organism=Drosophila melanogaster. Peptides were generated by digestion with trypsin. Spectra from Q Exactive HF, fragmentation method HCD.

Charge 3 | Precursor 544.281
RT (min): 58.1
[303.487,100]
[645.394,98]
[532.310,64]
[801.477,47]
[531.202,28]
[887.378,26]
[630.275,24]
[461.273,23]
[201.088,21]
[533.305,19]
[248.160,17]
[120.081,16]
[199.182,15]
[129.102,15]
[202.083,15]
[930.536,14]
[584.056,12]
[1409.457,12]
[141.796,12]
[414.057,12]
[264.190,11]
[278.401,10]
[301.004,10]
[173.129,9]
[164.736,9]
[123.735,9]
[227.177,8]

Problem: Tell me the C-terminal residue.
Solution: Lysine, K.

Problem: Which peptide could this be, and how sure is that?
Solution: NSAEEVAEGVLANVTK
Confidence in the match: almost certain

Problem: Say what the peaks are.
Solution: 248.16 [y2], 461.27 [y4], 532.31 [y5], 645.39 [y6], 801.48 [y8], 930.54 [y9], 202.08 [b2], 531.20 [b5], 630.28 [b6], 887.38 [b9], 129.10 [y1-H2O], 201.09 [internal AE]

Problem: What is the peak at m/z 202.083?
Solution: Identity of m/z 202.083: b2 - the first 2 residues (NS), charge 1+.

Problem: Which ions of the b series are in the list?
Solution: b2, b5, b6 and b9.

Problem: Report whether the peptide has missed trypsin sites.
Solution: No missed cleavages.

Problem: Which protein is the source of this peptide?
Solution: Platelet-activating factor acetylhydrolase IB subunit beta homolog (Paf-AHalpha, Q9VXP4), residues 104 to 119.